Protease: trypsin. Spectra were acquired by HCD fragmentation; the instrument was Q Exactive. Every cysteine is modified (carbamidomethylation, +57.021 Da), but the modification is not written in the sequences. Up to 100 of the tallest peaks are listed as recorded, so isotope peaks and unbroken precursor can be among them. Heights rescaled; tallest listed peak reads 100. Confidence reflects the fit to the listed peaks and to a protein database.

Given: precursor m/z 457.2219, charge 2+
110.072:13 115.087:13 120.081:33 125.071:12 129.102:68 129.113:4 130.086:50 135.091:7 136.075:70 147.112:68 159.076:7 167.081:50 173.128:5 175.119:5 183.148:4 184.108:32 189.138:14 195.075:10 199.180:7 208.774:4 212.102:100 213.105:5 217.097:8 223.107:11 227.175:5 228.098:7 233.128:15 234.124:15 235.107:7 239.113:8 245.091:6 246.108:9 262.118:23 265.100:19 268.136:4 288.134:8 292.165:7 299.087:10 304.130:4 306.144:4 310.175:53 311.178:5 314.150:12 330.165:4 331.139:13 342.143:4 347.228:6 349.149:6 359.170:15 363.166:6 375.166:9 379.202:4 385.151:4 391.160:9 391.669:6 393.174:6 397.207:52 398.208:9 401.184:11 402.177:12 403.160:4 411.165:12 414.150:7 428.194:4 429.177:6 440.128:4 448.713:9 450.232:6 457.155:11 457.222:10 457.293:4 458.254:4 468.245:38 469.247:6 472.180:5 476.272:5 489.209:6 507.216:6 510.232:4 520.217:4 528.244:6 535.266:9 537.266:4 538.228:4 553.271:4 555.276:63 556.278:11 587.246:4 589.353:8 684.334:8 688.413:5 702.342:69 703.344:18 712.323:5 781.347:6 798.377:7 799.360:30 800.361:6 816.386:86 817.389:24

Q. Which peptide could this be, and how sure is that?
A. DRSSASYK - 0.99

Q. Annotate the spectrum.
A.
y1-H2O 129.102
imm R 129.113
y1-NH3 130.086
imm Y 136.075
y1 147.112
int(SSA-H2O) 228.098
int(SSA) 246.108
y2-H2O 292.165
y2 310.175
y2 M+1 311.178
b3-NH3 342.143
b3 359.170
b7-H2O++ 375.166
y3 397.207
y3 M+1 398.208
b4-NH3 429.177
parent-NH3++ 448.713
y4-H2O 450.232
parent++ 457.222
y4 468.245
y4 M+1 469.247
y5-H2O 537.266
y5 555.276
y5 M+1 556.278
b6-NH3 587.246

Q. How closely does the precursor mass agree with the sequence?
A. Against the calculated m/z of 457.2223, the error is -0.9 ppm.